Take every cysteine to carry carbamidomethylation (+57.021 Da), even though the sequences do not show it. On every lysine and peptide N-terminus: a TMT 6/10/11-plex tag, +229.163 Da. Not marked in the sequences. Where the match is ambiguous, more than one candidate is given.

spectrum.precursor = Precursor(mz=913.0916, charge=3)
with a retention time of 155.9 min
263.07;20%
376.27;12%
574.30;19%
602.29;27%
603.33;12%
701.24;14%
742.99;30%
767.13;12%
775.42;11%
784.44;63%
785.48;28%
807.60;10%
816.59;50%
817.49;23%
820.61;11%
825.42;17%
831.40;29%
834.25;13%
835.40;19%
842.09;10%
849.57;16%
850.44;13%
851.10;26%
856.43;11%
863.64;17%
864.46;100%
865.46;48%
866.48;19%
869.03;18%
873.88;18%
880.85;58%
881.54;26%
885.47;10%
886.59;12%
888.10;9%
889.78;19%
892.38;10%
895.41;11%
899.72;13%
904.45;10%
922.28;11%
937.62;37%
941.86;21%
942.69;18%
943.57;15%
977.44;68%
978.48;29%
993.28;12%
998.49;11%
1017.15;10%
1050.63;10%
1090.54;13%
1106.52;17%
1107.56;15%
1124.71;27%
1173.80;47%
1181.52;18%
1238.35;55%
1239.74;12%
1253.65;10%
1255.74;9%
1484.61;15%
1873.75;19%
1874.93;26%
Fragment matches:
- 263.07: y2
- 574.30: b3
- 742.99: b11(2+)
- 767.13: y6
- 784.44: b5
- 785.48: b5 M+1
- 807.60: b12-H2O(2+)
- 816.59: b12(2+)
- 864.46: y7
- 865.46: y7 M+1
- 880.85: b13(2+)
- 881.54: b6
- 937.62: b14(2+)
- 977.44: y8
- 1050.63: b16(2+)
- 1106.52: y9
- 1107.56: y9 M+1
- 1173.80: b18(2+)
- 1238.35: b19(2+)
- 1253.65: y10
- 1484.61: b11
- 1873.75: b14
- 1874.93: b14 M+1
Assignment: SQEPLPDDDEEFELPEFVEPF
Est. probability: 0.90
Modifications: only the fixed ones | Elemental formula: C122[13C]4H178N23[15N]O44 | Error: -0.1 ppm | Share of listed intensity explained: 55% | Bonds covered: 11 of 20 | Source protein: Pre-mRNA-processing-splicing factor 8 (PRPF8, Q6P2Q9) | Position in protein: 367-387 | Termini: one end was not made by the enzyme | Stretches of unproven order: S1-E3, P4-L5, D7-E11, F17-V18, P20-F21

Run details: In terms of species, the sample is from Homo sapiens. Conditions of this sample: fraction: 5. Enzymatic digestion was performed using trypsin. The measurements used Orbitrap Fusion Lumos as the mass spectrometer and CID for fragmentation. MS2 resolution: low (0.5 m/z tolerance).